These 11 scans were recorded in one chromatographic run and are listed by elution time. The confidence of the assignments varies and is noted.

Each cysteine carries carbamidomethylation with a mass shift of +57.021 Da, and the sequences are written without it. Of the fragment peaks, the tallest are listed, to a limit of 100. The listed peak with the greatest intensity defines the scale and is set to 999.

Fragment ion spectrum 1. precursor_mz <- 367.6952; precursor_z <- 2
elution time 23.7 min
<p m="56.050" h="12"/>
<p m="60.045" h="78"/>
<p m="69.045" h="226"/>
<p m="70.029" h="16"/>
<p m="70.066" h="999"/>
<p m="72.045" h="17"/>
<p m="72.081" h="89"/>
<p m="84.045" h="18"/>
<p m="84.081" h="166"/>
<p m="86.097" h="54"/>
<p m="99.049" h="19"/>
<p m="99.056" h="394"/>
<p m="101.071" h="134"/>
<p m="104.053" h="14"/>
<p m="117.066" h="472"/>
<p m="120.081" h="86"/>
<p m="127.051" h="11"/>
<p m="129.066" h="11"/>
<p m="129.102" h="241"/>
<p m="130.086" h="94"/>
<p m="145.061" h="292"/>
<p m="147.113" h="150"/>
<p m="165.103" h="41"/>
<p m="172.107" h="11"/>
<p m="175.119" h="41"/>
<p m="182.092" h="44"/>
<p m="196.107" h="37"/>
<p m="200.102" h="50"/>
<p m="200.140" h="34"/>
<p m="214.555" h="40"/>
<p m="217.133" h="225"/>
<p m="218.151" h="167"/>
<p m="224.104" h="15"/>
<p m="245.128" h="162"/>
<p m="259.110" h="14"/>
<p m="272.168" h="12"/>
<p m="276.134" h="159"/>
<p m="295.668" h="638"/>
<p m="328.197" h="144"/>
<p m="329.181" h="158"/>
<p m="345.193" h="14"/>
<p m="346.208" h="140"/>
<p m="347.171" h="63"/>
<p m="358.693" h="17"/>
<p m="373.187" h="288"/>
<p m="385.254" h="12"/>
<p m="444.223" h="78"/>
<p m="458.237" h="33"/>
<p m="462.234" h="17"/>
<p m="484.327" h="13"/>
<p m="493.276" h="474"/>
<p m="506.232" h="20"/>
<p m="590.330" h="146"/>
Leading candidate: GSPFQAK (85%)
Labelled peaks:
mz,ion
60.045,imm(S)
70.066,imm(P)
84.045,imm(Q-17)
84.081,imm(K-17)
101.071,imm(Q)
117.066,a2
120.081,imm(F)
127.051,b2-18
129.102,y1-18
130.086,y1-17
145.061,b2
147.113,y1
172.107,QA-28 internal
200.102,QA internal
200.140,y2-18
217.133,PF-28 internal
218.151,y2
224.104,b3-18
245.128,PF internal
276.134,FQ internal
295.668,y5^2
328.197,y3-18
329.181,y3-17
346.208,y3
347.171,FQA internal
358.693,parent-18^2
373.187,PFQ internal
444.223,PFQA internal
493.276,y4
590.330,y5

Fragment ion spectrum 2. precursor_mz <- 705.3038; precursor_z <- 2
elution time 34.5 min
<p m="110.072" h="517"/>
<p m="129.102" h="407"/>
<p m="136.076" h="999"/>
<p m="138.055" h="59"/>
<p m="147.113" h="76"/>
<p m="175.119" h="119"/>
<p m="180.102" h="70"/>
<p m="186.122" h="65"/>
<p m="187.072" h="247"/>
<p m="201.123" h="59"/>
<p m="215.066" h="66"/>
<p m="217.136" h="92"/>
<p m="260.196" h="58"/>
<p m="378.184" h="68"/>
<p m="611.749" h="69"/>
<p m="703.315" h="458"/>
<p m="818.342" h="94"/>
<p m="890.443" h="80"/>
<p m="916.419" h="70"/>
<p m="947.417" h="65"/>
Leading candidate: EGLYEDPNNCAK (90%)
Labelled peaks:
mz,ion
129.102,y1-18
136.076,imm(Y)
147.113,y1
187.072,b2
201.123,y2-17
378.184,y3
703.315,y6
818.342,y7

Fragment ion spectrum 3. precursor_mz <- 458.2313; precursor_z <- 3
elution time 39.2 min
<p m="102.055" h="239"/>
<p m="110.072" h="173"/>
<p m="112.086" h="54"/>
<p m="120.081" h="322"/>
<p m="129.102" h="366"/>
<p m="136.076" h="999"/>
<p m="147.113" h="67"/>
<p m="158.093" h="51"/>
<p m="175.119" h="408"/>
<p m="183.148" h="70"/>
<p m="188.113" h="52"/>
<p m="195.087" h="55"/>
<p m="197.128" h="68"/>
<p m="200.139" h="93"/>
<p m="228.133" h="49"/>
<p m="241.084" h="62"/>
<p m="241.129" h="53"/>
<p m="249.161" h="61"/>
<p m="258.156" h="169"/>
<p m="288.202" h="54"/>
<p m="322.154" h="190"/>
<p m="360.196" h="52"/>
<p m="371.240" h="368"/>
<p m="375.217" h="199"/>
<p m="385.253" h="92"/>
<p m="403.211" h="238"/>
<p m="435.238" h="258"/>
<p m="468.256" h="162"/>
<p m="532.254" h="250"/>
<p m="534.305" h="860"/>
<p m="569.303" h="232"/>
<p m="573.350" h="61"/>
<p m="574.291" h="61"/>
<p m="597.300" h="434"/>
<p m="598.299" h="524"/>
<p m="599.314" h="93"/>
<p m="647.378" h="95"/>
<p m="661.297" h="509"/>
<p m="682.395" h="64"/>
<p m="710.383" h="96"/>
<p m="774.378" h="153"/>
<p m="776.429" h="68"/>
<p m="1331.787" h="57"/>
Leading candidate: unassigned

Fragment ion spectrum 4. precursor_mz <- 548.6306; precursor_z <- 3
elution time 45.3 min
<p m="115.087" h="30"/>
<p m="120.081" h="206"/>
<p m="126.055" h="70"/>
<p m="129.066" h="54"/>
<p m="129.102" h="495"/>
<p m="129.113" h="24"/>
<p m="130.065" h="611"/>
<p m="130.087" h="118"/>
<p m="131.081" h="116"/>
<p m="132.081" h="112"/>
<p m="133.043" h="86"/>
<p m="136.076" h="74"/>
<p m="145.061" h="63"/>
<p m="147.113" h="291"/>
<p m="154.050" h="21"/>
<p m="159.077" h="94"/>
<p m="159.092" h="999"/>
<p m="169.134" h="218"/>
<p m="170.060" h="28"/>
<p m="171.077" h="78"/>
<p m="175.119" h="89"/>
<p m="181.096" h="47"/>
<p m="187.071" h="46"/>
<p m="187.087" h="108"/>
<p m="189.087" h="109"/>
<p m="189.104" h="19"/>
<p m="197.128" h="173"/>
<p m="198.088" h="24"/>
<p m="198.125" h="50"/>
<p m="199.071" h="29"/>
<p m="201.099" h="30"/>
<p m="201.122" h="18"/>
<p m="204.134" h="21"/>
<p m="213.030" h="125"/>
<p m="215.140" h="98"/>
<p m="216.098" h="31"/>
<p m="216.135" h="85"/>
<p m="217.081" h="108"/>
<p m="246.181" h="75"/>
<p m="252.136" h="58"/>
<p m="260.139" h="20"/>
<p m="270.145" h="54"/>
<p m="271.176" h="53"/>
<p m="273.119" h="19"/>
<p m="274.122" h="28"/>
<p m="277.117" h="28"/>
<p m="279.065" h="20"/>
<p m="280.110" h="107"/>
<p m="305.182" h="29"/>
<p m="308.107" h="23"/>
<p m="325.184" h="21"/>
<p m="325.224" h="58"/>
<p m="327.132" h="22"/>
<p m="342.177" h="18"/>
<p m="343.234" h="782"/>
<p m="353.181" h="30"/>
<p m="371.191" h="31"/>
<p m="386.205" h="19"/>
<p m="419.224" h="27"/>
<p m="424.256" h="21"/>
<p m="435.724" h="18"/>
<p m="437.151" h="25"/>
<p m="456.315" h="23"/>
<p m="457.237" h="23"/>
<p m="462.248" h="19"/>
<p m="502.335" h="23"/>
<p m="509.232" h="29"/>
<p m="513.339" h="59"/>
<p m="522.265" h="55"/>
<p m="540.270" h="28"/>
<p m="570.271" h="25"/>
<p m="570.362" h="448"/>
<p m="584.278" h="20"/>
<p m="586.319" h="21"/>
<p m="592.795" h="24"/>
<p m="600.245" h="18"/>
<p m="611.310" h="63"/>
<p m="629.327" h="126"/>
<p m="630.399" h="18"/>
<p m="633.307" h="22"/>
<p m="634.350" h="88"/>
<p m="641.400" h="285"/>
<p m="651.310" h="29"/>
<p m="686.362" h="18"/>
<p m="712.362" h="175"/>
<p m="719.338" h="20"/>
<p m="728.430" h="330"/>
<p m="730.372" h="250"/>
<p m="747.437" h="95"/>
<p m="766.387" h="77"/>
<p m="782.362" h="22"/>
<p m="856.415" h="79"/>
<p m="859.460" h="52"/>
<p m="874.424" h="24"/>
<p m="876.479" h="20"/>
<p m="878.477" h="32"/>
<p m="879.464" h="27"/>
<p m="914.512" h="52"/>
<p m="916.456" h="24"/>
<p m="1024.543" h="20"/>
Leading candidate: unknown

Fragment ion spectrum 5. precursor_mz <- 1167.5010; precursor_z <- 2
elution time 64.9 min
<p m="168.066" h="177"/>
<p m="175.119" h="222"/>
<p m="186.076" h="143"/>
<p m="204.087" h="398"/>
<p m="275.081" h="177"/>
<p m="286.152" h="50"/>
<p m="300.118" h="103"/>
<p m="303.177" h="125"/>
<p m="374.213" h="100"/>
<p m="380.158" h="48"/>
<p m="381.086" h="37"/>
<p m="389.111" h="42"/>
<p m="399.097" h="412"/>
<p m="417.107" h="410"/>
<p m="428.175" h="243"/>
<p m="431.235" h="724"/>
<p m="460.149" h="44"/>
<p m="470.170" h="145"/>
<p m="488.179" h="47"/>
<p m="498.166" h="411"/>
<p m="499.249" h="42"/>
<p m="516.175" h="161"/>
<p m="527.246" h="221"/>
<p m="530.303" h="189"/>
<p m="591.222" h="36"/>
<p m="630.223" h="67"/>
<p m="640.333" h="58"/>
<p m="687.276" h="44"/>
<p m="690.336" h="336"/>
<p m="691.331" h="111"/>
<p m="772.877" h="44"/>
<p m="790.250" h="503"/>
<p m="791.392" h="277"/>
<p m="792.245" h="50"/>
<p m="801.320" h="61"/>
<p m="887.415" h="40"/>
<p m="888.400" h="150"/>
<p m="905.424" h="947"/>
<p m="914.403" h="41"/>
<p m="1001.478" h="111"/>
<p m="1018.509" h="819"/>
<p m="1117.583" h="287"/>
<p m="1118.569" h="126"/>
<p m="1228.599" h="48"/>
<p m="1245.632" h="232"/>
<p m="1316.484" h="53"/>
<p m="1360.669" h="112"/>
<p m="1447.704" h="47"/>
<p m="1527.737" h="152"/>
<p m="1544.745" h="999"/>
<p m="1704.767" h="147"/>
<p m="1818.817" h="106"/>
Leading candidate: no confident match

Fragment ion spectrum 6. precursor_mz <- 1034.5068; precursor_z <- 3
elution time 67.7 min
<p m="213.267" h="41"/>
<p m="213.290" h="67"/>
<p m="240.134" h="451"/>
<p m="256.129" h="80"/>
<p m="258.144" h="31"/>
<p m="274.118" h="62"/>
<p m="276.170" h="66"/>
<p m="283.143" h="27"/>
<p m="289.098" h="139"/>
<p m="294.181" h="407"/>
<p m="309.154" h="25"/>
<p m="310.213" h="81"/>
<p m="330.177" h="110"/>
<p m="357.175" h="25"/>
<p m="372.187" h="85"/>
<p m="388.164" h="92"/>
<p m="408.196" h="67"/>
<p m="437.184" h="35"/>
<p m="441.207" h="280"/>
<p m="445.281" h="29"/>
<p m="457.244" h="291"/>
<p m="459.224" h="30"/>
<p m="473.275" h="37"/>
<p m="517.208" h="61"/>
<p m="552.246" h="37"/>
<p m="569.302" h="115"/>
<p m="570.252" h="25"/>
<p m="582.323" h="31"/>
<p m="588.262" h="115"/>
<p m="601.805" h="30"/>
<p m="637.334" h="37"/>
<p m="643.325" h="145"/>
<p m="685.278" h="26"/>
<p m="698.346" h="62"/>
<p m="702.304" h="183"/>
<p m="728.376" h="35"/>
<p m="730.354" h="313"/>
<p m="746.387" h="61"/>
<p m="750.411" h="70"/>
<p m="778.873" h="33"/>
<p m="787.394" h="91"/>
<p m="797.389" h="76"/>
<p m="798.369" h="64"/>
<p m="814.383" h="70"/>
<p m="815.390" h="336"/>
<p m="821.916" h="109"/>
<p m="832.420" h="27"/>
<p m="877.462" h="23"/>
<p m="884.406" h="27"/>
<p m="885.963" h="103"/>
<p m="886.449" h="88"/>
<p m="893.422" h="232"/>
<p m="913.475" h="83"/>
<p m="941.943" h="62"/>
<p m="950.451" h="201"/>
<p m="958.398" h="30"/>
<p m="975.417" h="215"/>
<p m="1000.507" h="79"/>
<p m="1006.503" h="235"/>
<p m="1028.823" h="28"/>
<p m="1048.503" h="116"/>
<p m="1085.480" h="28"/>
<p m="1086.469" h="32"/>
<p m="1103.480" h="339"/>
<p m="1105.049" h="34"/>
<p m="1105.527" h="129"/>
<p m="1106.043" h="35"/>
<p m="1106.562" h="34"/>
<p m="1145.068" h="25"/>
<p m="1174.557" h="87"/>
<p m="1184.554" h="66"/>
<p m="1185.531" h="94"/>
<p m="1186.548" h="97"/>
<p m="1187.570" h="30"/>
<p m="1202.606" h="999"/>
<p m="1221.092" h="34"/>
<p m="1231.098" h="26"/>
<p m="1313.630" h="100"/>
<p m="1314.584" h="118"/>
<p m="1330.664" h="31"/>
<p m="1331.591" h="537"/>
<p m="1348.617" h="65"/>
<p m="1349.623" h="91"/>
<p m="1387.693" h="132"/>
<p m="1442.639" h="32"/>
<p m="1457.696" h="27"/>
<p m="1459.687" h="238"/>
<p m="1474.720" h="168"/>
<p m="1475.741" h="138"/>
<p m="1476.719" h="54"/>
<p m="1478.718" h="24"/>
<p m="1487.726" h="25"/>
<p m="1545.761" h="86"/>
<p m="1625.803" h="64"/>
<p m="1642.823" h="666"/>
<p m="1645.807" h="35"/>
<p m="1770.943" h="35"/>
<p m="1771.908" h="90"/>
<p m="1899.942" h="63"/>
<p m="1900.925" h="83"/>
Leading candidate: unassigned

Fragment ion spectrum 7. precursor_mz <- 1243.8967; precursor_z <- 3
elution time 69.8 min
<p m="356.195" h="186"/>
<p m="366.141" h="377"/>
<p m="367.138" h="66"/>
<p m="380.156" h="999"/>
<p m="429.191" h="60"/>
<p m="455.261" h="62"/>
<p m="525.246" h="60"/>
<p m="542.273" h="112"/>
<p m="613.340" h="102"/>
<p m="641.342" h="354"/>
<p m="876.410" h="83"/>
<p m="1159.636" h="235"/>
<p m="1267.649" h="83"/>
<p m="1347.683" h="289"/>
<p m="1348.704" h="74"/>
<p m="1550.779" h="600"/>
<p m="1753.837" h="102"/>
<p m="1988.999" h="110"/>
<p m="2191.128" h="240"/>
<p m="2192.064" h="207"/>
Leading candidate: none found

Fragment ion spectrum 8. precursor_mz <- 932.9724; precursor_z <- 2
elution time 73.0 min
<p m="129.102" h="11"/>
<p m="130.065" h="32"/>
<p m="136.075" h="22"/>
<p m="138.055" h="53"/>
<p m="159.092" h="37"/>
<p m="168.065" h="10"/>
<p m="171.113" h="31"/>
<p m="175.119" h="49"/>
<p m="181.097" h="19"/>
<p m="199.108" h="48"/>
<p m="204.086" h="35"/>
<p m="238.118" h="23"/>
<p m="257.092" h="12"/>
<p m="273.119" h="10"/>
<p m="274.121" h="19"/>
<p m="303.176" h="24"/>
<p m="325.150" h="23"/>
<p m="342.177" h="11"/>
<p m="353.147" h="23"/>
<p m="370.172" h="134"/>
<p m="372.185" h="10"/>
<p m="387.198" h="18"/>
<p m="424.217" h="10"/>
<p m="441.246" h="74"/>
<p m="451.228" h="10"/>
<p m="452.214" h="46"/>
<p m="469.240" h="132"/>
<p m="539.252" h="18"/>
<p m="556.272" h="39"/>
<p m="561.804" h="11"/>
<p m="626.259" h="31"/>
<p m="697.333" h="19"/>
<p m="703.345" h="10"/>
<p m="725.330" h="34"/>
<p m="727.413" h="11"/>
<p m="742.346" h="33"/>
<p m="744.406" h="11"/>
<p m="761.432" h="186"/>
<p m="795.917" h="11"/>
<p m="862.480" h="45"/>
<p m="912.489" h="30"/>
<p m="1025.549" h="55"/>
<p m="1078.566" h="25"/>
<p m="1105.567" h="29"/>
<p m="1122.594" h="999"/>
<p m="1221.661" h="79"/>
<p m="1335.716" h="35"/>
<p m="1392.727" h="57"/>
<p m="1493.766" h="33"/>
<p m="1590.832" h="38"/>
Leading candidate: unassigned
Part of the spectrum fits: WSPTGNVPYTPGGLVYR/2 at m/z 932.47, with y1 175.119, b2 274.121, b7 742.346, y7 761.432, y8 862.480, y10 1122.594, y11 1221.661, y13 1392.727, y14 1493.766, y15 1590.832

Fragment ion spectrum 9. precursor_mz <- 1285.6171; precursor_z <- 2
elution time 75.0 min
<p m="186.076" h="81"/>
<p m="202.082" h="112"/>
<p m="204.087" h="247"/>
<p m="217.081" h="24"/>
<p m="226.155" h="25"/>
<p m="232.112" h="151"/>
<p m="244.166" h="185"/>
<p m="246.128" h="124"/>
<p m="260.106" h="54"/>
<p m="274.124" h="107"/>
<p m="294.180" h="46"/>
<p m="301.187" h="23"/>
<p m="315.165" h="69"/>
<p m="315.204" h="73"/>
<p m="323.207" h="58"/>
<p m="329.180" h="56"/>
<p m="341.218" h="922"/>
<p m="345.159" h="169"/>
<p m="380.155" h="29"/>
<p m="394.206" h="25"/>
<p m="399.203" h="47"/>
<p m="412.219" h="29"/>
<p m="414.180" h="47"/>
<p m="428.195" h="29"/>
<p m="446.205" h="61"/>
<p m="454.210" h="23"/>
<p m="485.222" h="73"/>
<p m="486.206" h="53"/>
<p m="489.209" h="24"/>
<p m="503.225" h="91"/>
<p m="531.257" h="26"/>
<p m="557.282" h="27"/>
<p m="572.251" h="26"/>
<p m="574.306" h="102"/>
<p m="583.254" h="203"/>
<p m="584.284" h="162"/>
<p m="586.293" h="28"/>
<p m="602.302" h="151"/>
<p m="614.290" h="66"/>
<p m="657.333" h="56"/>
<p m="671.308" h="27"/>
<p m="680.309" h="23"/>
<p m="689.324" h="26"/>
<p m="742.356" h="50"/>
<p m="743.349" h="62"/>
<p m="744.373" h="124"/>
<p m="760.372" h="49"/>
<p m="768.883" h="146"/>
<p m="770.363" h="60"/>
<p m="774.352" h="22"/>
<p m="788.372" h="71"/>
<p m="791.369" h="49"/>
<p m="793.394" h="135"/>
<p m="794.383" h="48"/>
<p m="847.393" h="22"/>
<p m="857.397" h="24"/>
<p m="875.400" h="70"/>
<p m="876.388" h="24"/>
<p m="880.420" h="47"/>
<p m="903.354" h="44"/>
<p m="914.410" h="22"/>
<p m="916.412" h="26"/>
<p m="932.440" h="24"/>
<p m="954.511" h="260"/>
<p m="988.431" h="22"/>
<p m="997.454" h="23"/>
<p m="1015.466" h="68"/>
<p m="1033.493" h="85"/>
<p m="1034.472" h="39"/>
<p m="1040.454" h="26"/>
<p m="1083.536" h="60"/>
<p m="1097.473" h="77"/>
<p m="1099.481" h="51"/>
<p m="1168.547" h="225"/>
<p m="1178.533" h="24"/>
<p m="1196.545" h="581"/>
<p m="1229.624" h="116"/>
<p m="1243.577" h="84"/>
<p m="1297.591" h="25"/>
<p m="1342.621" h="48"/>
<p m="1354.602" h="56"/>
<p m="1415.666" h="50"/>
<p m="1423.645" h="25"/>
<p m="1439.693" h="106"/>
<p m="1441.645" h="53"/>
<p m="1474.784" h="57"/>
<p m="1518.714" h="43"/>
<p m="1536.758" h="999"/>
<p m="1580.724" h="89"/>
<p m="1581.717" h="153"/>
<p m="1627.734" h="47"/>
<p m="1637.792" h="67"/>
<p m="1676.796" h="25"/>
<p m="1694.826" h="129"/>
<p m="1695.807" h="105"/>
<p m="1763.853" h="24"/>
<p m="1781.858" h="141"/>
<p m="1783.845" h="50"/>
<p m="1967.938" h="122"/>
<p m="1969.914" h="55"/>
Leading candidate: none found
Part of the spectrum fits: CLATGVWSGTPPVCEPISCGVPPK/2 at m/z 1285.11, with y2 244.166, b2 274.124, y3 341.218, b3 345.159, b4 446.205, b5 503.225, y7 744.373, b7 788.372, y9 954.511, y11 1243.577, y13 1439.693, y14 1536.758, y15 1637.792, y16 1694.826, y17 1781.858, y18 1967.938

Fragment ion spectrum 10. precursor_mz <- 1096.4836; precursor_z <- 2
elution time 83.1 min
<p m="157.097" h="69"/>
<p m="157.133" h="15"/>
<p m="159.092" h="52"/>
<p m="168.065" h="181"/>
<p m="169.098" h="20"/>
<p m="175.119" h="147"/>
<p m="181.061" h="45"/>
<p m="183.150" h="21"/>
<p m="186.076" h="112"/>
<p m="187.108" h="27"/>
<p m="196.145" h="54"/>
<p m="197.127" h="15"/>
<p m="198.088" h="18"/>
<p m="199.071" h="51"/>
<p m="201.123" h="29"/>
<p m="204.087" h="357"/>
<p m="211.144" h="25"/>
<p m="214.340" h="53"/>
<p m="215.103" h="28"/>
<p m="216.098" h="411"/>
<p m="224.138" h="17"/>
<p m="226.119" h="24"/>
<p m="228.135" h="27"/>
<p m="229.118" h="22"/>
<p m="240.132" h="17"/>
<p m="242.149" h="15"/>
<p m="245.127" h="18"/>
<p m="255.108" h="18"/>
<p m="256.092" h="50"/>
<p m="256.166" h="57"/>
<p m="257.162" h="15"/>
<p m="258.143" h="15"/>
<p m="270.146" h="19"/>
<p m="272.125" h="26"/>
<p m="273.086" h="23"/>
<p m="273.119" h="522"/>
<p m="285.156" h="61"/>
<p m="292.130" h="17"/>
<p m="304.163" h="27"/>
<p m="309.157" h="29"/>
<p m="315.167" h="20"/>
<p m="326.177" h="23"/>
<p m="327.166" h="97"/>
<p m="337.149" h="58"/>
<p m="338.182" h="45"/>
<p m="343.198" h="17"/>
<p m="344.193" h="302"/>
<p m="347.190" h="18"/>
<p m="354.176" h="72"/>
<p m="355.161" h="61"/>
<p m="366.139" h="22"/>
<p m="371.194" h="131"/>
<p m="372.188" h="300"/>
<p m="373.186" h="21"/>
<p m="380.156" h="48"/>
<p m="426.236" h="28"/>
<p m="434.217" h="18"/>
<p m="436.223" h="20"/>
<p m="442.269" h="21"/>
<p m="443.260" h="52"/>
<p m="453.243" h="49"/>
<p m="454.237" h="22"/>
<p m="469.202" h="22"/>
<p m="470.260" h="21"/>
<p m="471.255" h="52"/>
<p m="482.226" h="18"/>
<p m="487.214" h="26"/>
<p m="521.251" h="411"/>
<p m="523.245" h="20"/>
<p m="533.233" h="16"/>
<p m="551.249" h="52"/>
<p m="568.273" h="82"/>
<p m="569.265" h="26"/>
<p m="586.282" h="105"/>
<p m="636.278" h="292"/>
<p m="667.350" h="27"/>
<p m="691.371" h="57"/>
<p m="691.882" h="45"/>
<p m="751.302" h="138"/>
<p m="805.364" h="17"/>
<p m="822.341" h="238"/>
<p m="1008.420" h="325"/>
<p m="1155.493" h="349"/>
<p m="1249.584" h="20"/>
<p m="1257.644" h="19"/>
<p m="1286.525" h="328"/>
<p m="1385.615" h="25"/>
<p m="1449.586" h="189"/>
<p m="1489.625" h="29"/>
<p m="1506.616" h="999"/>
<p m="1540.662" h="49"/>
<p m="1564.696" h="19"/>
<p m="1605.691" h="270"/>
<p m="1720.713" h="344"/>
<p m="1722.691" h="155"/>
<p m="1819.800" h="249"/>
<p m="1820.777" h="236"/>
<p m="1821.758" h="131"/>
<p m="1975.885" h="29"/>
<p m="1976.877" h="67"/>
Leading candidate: not identified

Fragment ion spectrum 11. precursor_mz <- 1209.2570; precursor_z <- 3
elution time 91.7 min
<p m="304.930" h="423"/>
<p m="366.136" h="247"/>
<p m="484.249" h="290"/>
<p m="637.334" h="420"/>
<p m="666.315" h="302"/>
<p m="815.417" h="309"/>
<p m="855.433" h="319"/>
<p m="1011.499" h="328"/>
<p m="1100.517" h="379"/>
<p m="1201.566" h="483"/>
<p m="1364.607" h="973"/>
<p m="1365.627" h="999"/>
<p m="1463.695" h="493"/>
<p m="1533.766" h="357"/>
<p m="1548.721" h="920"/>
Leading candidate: IEHGTVAFSSGVTDFPVGTFLVYTCEFGFELAK (60%)
Labelled peaks:
mz,ion
637.334,b6
855.433,b8
1011.499,b10-18
1100.517,y9
1201.566,y10
1364.607,y11
1463.695,y12
1548.721,b15

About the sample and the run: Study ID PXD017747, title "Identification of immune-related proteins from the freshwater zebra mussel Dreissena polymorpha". Origin (species): Dreissena polymorpha. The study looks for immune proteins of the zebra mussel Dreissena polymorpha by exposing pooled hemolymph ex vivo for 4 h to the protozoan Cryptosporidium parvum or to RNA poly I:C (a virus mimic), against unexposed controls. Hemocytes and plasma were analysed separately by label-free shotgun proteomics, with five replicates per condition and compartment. The digesting enzyme was trypsin. For these measurements the instrument was Q Exactive HF.